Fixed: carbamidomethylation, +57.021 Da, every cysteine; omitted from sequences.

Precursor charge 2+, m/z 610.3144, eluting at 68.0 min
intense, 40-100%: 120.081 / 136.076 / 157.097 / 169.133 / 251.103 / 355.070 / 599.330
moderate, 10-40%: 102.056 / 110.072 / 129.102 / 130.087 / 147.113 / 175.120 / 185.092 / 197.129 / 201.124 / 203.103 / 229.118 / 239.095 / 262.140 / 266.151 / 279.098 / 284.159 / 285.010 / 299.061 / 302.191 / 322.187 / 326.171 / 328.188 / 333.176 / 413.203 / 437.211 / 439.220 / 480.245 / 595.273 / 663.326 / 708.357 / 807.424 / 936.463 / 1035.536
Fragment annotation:
- 147.113: y1 +K
- 262.140: y2 +D
- 333.176: y3 +A
- 480.245: y4 +F
- 595.273: y5 +D
- 708.357: y6 +L
- 807.424: y7 +V
- 936.463: y8 +E
- 1035.536: y9 +V
- 185.092: b2 +SP
- 284.159: b3 +V
- 413.203: b4 +E
- 129.102: y1-H2O
- 130.087: y1-NH3
- 266.151: b3-H2O
- 157.097: a2
- 326.171: int(PVE)
- 328.188: int(VEV)
- 102.056: imm. E
- 120.081: imm. F
Peptide: SPVEVLDFADK
ID confidence: near certain
Monoisotopic mass: 1218.6132 Da; Error: +0.8 ppm; Backbone bonds with an ion: 9 of 10; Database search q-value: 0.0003; Measured neutral mass: 1218.614 Da; Stretches of unproven order: S1-P2

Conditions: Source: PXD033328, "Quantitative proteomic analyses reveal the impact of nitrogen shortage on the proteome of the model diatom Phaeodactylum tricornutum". Taxonomy: Phaeodactylum tricornutum. Sample conditions: strain: Pt1 CCMP2561; material: cells; time: 7 days. Proteins were subjected to digestion with trypsin. Acquisition details: instrument Q Exactive HF, fragmentation HCD.